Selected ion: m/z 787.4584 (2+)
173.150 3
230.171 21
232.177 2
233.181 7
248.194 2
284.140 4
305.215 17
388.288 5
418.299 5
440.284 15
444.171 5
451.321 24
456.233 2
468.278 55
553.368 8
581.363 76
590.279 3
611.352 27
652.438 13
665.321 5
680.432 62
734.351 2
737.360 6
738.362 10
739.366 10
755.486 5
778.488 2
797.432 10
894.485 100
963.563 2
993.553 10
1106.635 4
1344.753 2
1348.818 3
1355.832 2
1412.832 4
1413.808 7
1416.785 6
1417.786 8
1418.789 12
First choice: [+304.2071]-YLVPWC[+57.0215]K[+304.2071]
Estimated probability: 0.99
Competing matches: none in contention
Formula: C63[13C]14H118N12[15N]4O16S
Monoisotopic mass: 1572.8984 Da
Precursor error: +2.5 ppm
Matched intensity: 76%
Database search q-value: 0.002
Peptide ends: one end was not made by the enzyme
Stretches of unproven order: none
Annotation:
internal PW: 284.140
tag ion: 305.215
a1: 440.284
internal PWC[+57.0215]: 444.171
y1: 451.321
b1: 468.278
a2: 553.368
b2: 581.363
y2: 611.352
a3: 652.438
b3: 680.432
y3: 797.432
y4: 894.485
b5: 963.563
y5: 993.553
y6: 1106.635

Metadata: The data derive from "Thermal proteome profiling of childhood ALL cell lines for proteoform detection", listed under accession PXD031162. Sample: Homo sapiens. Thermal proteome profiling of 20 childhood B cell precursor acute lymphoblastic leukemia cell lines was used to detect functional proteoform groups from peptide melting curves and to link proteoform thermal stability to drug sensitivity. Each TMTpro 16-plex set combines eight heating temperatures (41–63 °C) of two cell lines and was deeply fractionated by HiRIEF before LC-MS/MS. Proteins were subjected to digestion with trypsin. The mass spectrometer used was Q Exactive HF, with HCD as the fragmentation method.